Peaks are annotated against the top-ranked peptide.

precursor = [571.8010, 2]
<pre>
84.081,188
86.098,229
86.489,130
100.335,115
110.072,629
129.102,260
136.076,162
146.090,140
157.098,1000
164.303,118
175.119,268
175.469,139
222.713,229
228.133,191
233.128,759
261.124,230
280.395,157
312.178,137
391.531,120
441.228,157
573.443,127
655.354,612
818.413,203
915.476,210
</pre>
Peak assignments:
y1: 175.119
y2: 312.178
y3: 441.228
y5: 655.354
y6: 818.413
y7: 915.476
b2: 157.098
b3: 228.133
a2: 129.102
int(PY-CO): 233.128
int(PY): 261.124
L/I immonium: 86.098
H immonium: 110.072
Y immonium: 136.076
Proposed peptide: VGAPYTLEHR, probability 99%
Theoretical neutral mass: 1141.5880 Da
Share of listed intensity explained: 78%
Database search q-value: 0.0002
Protein match: Inorganic pyrophosphatase (SMACR_00229, A0A8S9A903)
Taxon: Sordaria macrospora

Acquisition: Sample organism: Sordaria macrospora. Proximity labeling (BioID) with a smaller miniTurboID biotin ligase was tested in the filamentous fungus Sordaria macrospora, using the STRIPAK interactor SCI1 as bait. Strains expressing SCI1-TurboID, SCI1-miniTurboID (complementing a sci1 deletion) or free TurboID (control) were grown in three biological replicates, and biotinylated proteins were enriched and identified by label-free LC-MS. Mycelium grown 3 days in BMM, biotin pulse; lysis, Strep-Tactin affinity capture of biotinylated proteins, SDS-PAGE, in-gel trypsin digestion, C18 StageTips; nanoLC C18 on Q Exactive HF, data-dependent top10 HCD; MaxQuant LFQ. Recorded for this sample: material: mycelium, biotin affinity-enriched proteins; medium: Biomalt maize medium. Protease for the digest: trypsin. The instrument was Q Exactive HF. Fragment peaks have been charge-reduced to 1+ wherever their charge could be determined.